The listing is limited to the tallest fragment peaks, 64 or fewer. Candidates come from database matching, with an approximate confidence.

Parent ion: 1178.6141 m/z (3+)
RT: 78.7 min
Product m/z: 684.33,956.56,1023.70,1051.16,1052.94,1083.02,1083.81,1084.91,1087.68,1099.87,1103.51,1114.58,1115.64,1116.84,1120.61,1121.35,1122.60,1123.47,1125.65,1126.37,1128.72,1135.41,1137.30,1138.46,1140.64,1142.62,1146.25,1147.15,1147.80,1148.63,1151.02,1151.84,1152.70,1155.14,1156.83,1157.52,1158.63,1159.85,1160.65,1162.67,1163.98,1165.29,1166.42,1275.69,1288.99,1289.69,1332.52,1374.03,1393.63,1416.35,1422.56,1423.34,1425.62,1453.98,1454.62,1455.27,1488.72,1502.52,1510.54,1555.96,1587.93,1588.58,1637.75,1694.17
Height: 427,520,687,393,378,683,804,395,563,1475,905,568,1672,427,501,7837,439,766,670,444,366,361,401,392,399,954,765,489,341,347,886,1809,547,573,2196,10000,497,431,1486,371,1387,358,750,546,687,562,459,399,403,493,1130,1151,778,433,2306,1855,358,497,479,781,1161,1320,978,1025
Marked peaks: no ion series assigned
Sequence: unknown

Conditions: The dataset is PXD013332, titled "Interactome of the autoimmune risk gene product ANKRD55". Organism of origin: Homo sapiens. Sample details: strain: HEK293; material: cells; genotype: overexpression of FLAG-ANKRD55 isoform 001; extract: total protein extract, FLAG immunoprecipitate; method: nanoLC-MS/MS, LTQ Orbitrap XL, DDA CID. Digestion: trypsin. Fragmentation type: CID. The fragment scans are low resolution (about ±0.5 m/z).